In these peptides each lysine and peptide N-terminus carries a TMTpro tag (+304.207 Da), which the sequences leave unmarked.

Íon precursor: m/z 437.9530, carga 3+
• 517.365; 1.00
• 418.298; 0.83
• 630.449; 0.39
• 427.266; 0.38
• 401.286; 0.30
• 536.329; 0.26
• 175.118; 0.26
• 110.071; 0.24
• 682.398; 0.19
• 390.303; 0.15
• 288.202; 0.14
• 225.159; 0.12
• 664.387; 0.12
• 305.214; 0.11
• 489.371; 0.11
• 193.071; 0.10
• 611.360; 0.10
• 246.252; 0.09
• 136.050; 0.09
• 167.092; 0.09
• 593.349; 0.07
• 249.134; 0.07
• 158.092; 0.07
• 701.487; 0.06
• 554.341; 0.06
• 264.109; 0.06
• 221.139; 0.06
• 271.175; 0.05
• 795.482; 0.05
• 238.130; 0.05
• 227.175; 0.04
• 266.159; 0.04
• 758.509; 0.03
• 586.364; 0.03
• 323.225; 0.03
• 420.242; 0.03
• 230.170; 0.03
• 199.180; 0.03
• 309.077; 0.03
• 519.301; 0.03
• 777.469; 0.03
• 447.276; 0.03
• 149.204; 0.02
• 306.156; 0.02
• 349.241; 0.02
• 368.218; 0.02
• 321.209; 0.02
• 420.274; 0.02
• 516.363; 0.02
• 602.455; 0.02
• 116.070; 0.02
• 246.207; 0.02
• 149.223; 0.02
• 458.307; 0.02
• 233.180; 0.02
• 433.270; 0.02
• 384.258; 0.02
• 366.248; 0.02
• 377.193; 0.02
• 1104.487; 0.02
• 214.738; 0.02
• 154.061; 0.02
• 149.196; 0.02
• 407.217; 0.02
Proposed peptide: LVIAGH[Oxidation]LLR, good
Mods: oxidation on H6
Theoretical neutral mass: 1310.8359 Da
Error: +1.0 ppm
Matched intensity: 70%
Bond coverage: 8 of 8
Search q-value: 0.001
Protein: Short-chain specific acyl-CoA dehydrogenase, mitochondrial (Acads, Q07417)
Precursor neutral mass: 1310.837 Da
Order not fixed by the main ion series: none
Matched peaks:
• 517.365; 1.00 b_2
• 418.298; 0.83 b_1
• 630.449; 0.39 b_3
• 427.266; 0.38 unknown
• 401.286; 0.30 y_3
• 536.329; 0.26 y_4-H2O
• 175.118; 0.26 y_1
• 110.071; 0.24 H immonium
• 682.398; 0.19 y_6
• 390.303; 0.15 a_1
• 288.202; 0.14 y_2
• 225.159; 0.12 unknown
• 664.387; 0.12 unknown
• 305.214; 0.11 intact tag
• 489.371; 0.11 a_2
• 193.071; 0.10 unknown
• 611.360; 0.10 y_5
• 246.252; 0.09 unknown
• 136.050; 0.09 unknown
• 167.092; 0.09 unknown
• 593.349; 0.07 unknown
• 249.134; 0.07 unknown
• 158.092; 0.07 y_1-NH3
• 701.487; 0.06 b_4
• 554.341; 0.06 y_4
• 264.109; 0.06 unknown
• 221.139; 0.06 unknown
• 271.175; 0.05 y_2-NH3
• 795.482; 0.05 y_7
• 238.130; 0.05 unknown
• 227.175; 0.04 internal LL
• 266.159; 0.04 unknown
• 758.509; 0.03 b_5
• 586.364; 0.03 unknown
• 323.225; 0.03 unknown
• 420.242; 0.03 unknown
• 230.170; 0.03 unknown
• 199.180; 0.03 internal LL-CO
• 309.077; 0.03 unknown
• 519.301; 0.03 unknown
• 777.469; 0.03 unknown
• 447.276; 0.03 b_6-H2O++
• 149.204; 0.02 unknown
• 306.156; 0.02 unknown
• 349.241; 0.02 unknown
• 368.218; 0.02 unknown
• 321.209; 0.02 unknown
• 420.274; 0.02 unknown
• 516.363; 0.02 unknown
• 602.455; 0.02 a_3
• 116.070; 0.02 unknown
• 246.207; 0.02 unknown
• 149.223; 0.02 unknown
• 458.307; 0.02 unknown
• 233.180; 0.02 unknown
• 433.270; 0.02 unknown
• 384.258; 0.02 y_3-NH3
• 366.248; 0.02 unknown
• 377.193; 0.02 unknown
• 1104.487; 0.02 unknown
• 214.738; 0.02 unknown
• 154.061; 0.02 unknown
• 149.196; 0.02 unknown
• 407.217; 0.02 unknown

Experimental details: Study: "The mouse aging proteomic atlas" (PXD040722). This sample is of Mus musculus origin. Conditions of this sample: strain: C57BL/6J; genotype: wild type; mixed in run: ages 6, 15, 24 and 30 months. Digestion enzyme: trypsin. What were the spectra measured on? Orbitrap Fusion Lumos.